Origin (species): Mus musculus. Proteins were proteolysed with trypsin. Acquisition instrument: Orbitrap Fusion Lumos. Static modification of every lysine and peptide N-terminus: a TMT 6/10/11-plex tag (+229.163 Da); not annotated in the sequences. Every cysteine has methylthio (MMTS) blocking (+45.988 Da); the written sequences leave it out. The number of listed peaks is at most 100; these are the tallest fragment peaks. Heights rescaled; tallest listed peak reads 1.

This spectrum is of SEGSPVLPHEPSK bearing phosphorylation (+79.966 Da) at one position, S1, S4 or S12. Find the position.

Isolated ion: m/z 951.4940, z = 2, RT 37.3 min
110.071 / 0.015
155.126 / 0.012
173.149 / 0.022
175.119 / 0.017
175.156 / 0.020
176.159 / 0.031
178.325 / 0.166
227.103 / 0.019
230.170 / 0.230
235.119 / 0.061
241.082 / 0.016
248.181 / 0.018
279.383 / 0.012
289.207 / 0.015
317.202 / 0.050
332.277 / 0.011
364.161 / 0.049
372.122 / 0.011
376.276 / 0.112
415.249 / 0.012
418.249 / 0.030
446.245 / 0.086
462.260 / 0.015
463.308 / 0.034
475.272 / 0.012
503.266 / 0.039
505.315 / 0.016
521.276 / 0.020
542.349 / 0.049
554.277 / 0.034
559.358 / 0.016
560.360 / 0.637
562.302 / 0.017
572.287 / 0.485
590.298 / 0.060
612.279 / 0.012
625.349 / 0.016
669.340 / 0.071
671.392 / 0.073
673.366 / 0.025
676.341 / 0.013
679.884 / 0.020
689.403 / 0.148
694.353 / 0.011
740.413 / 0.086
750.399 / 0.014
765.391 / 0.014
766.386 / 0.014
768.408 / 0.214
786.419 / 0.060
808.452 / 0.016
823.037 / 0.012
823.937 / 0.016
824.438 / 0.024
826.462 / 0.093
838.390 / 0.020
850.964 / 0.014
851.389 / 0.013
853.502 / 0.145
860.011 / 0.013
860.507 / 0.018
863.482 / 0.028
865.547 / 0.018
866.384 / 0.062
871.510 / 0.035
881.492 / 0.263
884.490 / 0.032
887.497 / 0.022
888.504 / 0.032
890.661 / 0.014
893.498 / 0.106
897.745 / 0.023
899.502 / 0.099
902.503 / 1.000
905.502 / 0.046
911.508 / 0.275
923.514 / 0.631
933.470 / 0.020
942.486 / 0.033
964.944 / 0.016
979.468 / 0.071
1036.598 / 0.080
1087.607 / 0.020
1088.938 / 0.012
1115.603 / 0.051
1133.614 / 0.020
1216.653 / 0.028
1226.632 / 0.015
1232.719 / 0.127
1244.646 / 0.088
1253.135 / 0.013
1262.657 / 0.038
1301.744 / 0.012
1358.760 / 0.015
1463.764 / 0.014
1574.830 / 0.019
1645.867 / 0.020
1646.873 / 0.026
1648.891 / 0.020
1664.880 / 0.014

Supporting ion data: b1 at 317.202, b2 at 446.245 and b3 at 503.266. Fit: S4, not S1. With the modification on S4 there is a fit to y3 at 560.360, y4 at 689.403 and y6 at 923.514; with it on S12 there is not. Site = S4; peptide = SEGS(ph)PVLPHEPSK.

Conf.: confident, 99%
Peaks accounted for: 110.071: Imm-H, 227.103: int EP, 230.170: tag ion, 235.119: int PH, 289.207: a1, 317.202: b1, 364.161: int PHE, 376.276: y1, 418.249: a2, 446.245: b2, 462.260: y6++, 463.308: y2, 475.272: a3, 503.266: b3, 542.349: y3-H2O, 560.360: y3, 572.287: b4-H3PO4, 669.340: b5-H3PO4, 671.392: y4-H2O, 673.366: int PVLPHE, 679.884: y11-H3PO4++, 689.403: y4, 768.408: b6-H3PO4, 808.452: y5-H2O, 826.462: y5, 838.390: a6, 866.384: b6, 881.492: b7-H3PO4, 902.503: precursor-H3PO4++, 905.502: y6-H2O, 923.514: y6, 942.486: precursor-H2O++, 979.468: b7, 1036.598: y7, 1115.603: b9-H3PO4, 1232.719: y9, 1244.646: b10-H3PO4, 1301.744: y10-H3PO4, 1358.760: y11-H3PO4